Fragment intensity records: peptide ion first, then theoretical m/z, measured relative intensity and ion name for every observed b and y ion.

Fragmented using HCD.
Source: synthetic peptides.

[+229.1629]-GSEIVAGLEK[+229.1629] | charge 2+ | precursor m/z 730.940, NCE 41
287.192  13 = b1
374.224  19 = b2
376.276  48 = y1
503.266  100 = b3
505.318  23 = y2
616.350  75 = b4
618.402  9 = y3
675.424  33 = y4
715.419  49 = b5
746.461  38 = y5
786.456  26 = b6
843.477  26 = b7
845.529  21 = y6
956.561  11 = b8
958.613  8 = y7
1085.604  9 = b9
1087.656  2 = y8
1174.688  3 = y9

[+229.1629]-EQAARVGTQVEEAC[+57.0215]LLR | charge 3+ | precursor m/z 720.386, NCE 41
175.119  100 = y1
288.203  11 = y2
359.213  40 = b1
401.287  10 = y3
487.271  58 = b2
521.796  9 = b8^2
558.308  49 = b3
561.318  7 = y4
585.825  38 = b9^2
629.346  27 = b4
632.355  20 = y5
635.359  14 = b10^2
699.881  22 = b11^2
761.397  15 = y6
764.402  19 = b12^2
785.447  4 = b5
799.920  4 = b13^2
884.515  3 = b6
890.440  15 = y7
989.508  9 = y8
1042.584  3 = b8
1170.643  5 = b9
1275.636  7 = y11
1374.705  6 = y12

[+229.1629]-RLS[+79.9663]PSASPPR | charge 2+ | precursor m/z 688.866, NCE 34
175.119  32 = y1
272.172  10 = y2
369.224  48 = y3
386.271  30 = b1
456.257  13 = y4
499.355  10 = b2
527.294  7 = y5
601.810  2 = b9^2
711.378  100 = y7